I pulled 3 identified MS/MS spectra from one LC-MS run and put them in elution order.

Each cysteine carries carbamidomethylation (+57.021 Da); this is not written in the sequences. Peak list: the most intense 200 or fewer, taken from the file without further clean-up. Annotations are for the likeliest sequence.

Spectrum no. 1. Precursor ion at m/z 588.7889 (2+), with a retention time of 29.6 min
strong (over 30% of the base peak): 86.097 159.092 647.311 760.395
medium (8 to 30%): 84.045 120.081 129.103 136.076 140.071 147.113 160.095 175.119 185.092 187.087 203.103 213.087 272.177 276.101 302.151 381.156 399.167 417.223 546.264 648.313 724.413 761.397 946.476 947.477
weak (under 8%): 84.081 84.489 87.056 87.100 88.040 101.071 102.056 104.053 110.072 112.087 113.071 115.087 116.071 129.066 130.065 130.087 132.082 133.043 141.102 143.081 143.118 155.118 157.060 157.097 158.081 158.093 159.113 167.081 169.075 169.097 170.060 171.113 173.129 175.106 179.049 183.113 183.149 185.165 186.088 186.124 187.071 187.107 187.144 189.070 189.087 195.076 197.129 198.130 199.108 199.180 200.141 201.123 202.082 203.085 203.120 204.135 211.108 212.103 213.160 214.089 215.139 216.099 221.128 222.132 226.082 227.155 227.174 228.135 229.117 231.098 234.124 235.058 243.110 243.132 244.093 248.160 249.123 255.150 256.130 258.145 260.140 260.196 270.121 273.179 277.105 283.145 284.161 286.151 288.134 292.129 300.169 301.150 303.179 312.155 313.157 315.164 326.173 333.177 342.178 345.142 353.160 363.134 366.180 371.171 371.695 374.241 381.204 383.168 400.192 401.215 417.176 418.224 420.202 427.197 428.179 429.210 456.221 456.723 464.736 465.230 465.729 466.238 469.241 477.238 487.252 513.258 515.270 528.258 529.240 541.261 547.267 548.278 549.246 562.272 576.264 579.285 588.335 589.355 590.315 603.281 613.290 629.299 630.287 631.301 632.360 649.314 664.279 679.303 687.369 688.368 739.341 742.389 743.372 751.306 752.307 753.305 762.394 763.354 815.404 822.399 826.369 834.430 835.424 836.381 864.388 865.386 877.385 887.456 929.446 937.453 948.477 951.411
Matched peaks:
175.119,y1 +R
303.179,y2 +Q
417.223,y3 +N
546.264,y4 +E
647.311,y5 +T
760.395,y6 +L
946.476,y7 +W
231.098,b2 +ET
417.176,b3 +W
158.093,y1-NH3
286.151,y2-NH3
400.192,y3-NH3
528.258,y4-H2O
529.240,y4-NH3
629.299,y5-H2O
630.287,y5-NH3
742.389,y6-H2O
743.372,y6-NH3
371.695,y6-H2O++
929.446,y7-NH3
464.736,y7-H2O++
465.230,y7-NH3++
213.087,b2-H2O
399.167,b3-H2O
102.056,a1
203.103,a2
187.144,int(LT-CO)
197.129,int(LT-H2O)
215.139,int(LT)
216.099,int(EN-CO)
226.082,int(EN-H2O)
243.110,int(NQ)
244.093,int(EN)
260.140,int(TW-CO)
272.177,int(WL-CO)
288.134,int(TW)
300.169,int(WL)
345.142,int(TEN)
84.045,imm(E-H2O)
86.097,imm(L/I)
87.056,imm(N)
101.071,imm(Q)
112.087,imm(R-NH3)
159.092,imm(W)
87.100,imm(L/I) 13C
160.095,imm(W) 13C
214.089,b2-H2O 13C
273.179,int(WL-CO) 13C
418.224,y3 13C
465.729,y7-NH3++ 13C
547.267,y4 13C
648.313,y5 13C
649.314,y5 13C2
761.397,y6 13C
762.394,y6 13C2
947.477,y7 13C
948.477,y7 13C2
Sequences that fit: {"ETWLTENQR": "firm, 99%"}

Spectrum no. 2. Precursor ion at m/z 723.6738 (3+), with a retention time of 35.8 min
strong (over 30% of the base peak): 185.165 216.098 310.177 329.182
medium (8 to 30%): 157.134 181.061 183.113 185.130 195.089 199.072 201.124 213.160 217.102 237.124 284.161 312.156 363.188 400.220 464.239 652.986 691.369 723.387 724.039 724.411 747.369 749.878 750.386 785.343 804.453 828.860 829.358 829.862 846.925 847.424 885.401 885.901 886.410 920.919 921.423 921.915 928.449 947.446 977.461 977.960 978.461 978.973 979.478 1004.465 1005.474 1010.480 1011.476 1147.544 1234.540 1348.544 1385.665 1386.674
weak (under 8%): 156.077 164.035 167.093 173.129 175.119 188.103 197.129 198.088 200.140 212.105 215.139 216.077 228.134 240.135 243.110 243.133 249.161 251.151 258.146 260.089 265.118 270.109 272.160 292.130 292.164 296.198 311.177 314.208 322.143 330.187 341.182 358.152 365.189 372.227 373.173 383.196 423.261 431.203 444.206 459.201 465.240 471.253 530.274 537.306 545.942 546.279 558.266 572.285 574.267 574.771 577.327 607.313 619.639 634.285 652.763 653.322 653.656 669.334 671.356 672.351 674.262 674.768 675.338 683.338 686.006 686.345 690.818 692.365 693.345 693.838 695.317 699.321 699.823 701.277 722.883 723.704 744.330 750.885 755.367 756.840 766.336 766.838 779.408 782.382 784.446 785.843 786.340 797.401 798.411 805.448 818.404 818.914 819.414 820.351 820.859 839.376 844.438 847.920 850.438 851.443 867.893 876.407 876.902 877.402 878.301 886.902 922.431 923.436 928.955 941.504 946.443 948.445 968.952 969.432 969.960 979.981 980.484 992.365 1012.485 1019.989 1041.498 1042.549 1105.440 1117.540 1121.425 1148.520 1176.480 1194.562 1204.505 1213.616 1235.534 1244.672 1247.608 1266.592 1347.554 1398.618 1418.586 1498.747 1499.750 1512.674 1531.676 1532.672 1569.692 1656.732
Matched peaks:
310.177,y2 +YK
423.261,y3 +I
537.306,y4 +N
779.408,y6 +NQ
850.438,y7 +A
1010.480,y8 +C
1147.544,y9 +H
574.267,y9++
699.321,y11++ +YS
756.840,y12++ +D
1569.692,y13 +G
785.343,y13++
828.860,y14++ +S
885.401,y15++ +L
920.919,y16++ +A
977.461,y17++ +L
1041.498,y18++ +Q
216.098,b2 +SQ
329.182,b3 +L
400.220,b4 +A
292.164,y2-H2O
820.351,y14-NH3++
968.952,y17-NH3++
198.088,b2-H2O
199.072,b2-NH3
312.156,b3-NH3
383.196,b4-NH3
755.367,b8-NH3
1004.465,b10-H2O
188.103,a2
372.227,a4
157.134,int(LA-CO)
185.130,int(LA)
200.140,int(NI-CO)
228.134,int(NI)
240.135,int(LSG-H2O)
243.110,int(NQ)
258.146,int(LSG)
260.089,int(SGD)
272.160,int(ALS)
373.173,int(LSGD)
217.102,b2 13C
311.177,y2 13C
330.187,b3 13C
574.771,y9++ 13C
699.823,y11++ 13C
785.843,y13++ 13C
786.340,y13++ 13C2
820.859,y14-NH3++ 13C
829.358,y14++ 13C
829.862,y14++ 13C2
851.443,y7 13C
885.901,y15++ 13C
886.410,y15++ 13C2
921.423,y16++ 13C
977.960,y17++ 13C
978.461,y17++ 13C2
1005.474,b10-H2O 13C
1011.476,y8 13C
1012.485,y8 13C2
Sequences that fit: {"SQLALSGDYSHCANQNIYK": "firm, 99%"}
Likely interfering peptide: VTELGAELSNEER (2+), giving y1 175.119, b2 201.124, y5 634.285, y6 747.369, y7 876.407, y8 947.446

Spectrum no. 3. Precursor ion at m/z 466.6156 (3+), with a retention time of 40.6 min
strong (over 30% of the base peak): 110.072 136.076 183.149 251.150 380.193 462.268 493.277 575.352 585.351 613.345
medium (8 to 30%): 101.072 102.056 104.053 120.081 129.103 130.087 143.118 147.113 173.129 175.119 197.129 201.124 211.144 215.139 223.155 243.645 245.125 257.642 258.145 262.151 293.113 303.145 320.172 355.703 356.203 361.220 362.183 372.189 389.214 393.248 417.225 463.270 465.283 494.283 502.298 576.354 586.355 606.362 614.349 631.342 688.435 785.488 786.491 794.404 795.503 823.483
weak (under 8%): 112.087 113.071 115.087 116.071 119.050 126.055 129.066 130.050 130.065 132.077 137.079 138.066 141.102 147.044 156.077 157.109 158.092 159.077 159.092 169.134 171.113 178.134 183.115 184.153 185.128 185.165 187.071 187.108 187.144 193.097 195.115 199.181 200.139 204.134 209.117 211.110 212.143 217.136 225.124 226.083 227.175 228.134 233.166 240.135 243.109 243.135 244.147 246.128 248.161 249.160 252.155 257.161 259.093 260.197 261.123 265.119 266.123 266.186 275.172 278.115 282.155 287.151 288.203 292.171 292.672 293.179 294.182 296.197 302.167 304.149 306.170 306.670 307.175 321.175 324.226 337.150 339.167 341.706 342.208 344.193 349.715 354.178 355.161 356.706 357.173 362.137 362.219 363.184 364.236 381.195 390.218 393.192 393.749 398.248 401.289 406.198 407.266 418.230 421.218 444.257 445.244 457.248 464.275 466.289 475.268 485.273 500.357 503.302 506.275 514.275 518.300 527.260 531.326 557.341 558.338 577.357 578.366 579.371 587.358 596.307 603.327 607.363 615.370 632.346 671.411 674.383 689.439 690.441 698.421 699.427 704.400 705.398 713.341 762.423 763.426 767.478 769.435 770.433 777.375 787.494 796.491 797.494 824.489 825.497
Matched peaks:
175.119,y1 +R
262.151,y2 +S
361.220,y3 +V
462.268,y4 +T
575.352,y5 +I
688.435,y6 +I
785.488,y7 +P
393.248,y7++
320.172,b2 +YR
417.225,b3 +P
209.117,b3++
514.275,b4 +P
257.642,b4++
613.345,b5 +V
355.703,b6++ +P
823.483,b7 +I
157.109,y1-H2O
158.092,y1-NH3
245.125,y2-NH3
344.193,y3-NH3
444.257,y4-H2O
445.244,y4-NH3
557.341,y5-H2O
671.411,y6-NH3
767.478,y7-H2O
531.326,y10-NH3++
303.145,b2-NH3
585.351,a5
294.182,int(PPV)
324.226,int(PII)
407.266,int(PVPI)
112.087,imm(R-NH3)
136.076,imm(Y)
137.079,imm(Y) 13C
246.128,y2-NH3 13C
304.149,b2-NH3 13C
321.175,b2 13C
356.203,b6++ 13C
356.706,b6++ 13C2
393.749,y7++ 13C
418.230,b3 13C
463.270,y4 13C
464.275,y4 13C2
576.354,y5 13C
577.357,y5 13C2
586.355,a5 13C
587.358,a5 13C2
614.349,b5 13C
689.439,y6 13C
690.441,y6 13C2
786.491,y7 13C
787.494,y7 13C2
824.489,b7 13C
825.497,b7 13C2
Sequences that fit: {"YRPPVPIITVSR": "firm, 99%"}
Likely interfering peptide: HLEIIYEINQK (3+), giving y1 147.113, b2 251.150, y2 275.172, b3 380.193, y3 389.214, b4 493.277, y4 502.298, b5 606.362, y5 631.342, y6 794.404

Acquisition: Protease used: trypsin. Precursors were fragmented using HCD.